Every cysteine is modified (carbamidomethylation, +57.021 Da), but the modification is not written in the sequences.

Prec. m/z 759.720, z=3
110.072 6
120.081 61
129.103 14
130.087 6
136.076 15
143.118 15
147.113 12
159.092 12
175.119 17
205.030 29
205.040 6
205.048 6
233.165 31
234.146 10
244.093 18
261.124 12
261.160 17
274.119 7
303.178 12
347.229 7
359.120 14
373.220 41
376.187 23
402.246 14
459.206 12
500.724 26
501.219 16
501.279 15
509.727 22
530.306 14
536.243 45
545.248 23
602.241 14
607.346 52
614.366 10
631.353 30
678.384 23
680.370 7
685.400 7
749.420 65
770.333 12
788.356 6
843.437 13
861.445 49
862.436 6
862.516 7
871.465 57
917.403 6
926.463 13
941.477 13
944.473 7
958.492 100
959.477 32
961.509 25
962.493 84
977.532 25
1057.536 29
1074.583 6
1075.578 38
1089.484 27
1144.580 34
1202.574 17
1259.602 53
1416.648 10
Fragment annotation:
* 175.12 = y1 +R
* 303.18 = y2 +Q
* 402.25 = y3 +V
* 530.31 = y4 +Q
* 631.35 = y5 +T
* 861.45 = y7 +TQ(deam)
* 962.49 = y8 +T
* 1075.58 = y9 +L
* 244.09 = b2 +NE
* 359.12 = b3 +D
* 602.24 = b5 +KD
* 770.33 = b7 +PA
* 917.40 = b8 +F
* 459.21 = b8^2
* 509.73 = b9^2 +T
* 1089.48 = b10 +A
* 545.25 = b10^2
* 1202.57 = b11 +L
* 843.44 = y7-H2O
* 944.47 = y8-H2O
* 500.72 = b9-H2O^2
* 501.22 = b9-NH3^2
* 536.24 = b10-H2O^2
* 120.08 = F immonium
Best match: NEDKDPAFTALLTTQ(deam)TQVQR (confident)
Matched intensity: 41%; Bonds covered: 15 of 19; Protein's organism: Homo sapiens; Observed mass: 2276.138 Da; Order taken from the database: N1-E2, K4-D5, P6-A7, T14-Q15

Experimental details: Sample organism: Homo sapiens. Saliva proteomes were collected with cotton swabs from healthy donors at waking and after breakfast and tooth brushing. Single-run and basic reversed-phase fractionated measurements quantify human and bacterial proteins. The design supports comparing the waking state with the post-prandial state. Sample conditions: material: saliva; clinical group: healthy. Frag. method: HCD.